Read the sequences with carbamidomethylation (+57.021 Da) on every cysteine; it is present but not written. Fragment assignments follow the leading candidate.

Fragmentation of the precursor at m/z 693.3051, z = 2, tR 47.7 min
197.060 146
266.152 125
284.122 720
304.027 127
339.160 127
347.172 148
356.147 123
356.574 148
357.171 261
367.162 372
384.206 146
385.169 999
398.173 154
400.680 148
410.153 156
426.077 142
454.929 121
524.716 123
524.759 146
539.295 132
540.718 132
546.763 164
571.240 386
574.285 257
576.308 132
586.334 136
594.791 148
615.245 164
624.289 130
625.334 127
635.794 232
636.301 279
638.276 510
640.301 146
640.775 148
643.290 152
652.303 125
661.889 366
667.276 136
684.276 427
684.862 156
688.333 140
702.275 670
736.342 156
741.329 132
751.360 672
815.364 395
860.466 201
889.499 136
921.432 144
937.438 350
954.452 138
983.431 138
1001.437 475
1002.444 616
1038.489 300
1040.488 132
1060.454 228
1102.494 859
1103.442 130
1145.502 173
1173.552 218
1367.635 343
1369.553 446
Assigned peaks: 615.245 y5, 702.275 y6 +S, 815.364 y7 +L, 1001.437 y8 +W, 1102.494 y9 +T, 635.794 y11^2 +PA, 284.122 b3 +DPA, 385.169 b4 +T, 571.240 b5 +W, 638.276 y6-64, 751.360 y7-64, 937.438 y8-64, 983.431 y8-18, 1038.489 y9-64, 367.162 b4-18, 636.301 y11^2 M+1
What it could be:
- DPATWLSM[Oxidation]M[Oxidation]SSK - 99%
Elemental formula: C58H92N14O21S2 | Calculated mass: 1384.6003 Da | Intensity explained: 46% | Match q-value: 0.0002 | Precursor neutral mass: 1384.596 Da | Residues the ladder does not order: P2-A3, M8-K12

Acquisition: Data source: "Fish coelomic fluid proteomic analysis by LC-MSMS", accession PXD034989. The enzyme used for digestion was trypsin. Recorded on timsTOF Pro.